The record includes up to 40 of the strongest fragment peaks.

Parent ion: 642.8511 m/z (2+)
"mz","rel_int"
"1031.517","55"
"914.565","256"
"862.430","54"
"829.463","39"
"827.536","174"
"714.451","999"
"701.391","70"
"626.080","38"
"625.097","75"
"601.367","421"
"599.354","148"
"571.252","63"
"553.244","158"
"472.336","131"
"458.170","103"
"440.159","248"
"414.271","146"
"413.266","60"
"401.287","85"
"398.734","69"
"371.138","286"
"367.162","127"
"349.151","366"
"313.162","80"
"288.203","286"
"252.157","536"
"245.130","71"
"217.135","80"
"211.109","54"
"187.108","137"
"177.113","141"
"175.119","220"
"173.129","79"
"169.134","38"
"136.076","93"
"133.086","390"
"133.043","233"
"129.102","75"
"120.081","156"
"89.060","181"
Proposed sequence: [Gln->pyro-Glu]-QVC[Carbamidomethyl]SIIEALIR
How sure: very strong, 99%
Modified residues: cyclisation to pyroglutamate on the N-terminus and carbamidomethylation on C3
Error: -2.4 ppm
Explained intensity: 53%
Bond coverage: 8 of 10
Precursor neutral mass: 1283.688 Da
Residues whose order the peaks leave open: Q1-V2, E7-A8
Fragment annotation:
- y1, 175.119
- y2, 288.203
- y3, 401.287
- y5, 601.367
- y6, 714.451
- y7, 827.536
- y7++, 414.271
- y8, 914.565
- b2, 211.109
- b3, 371.138
- b4, 458.170
- b5, 571.252
- b4-H2O, 440.159
- b5-H2O, 553.244
- immonium C(cam), 133.043

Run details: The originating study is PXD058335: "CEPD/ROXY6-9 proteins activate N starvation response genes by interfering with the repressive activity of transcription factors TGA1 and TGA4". Sampled organism(s): Arabidopsis thaliana. Sample conditions: strain: Col-0; material: root; treatment: biotin 150 µM, 1 h; extract: streptavidin pull-down of biotinylated proteins. The sample was digested using trypsin. Acquisition was done on Q Exactive HF. Charge deconvolution was applied to those fragments whose charge was readable.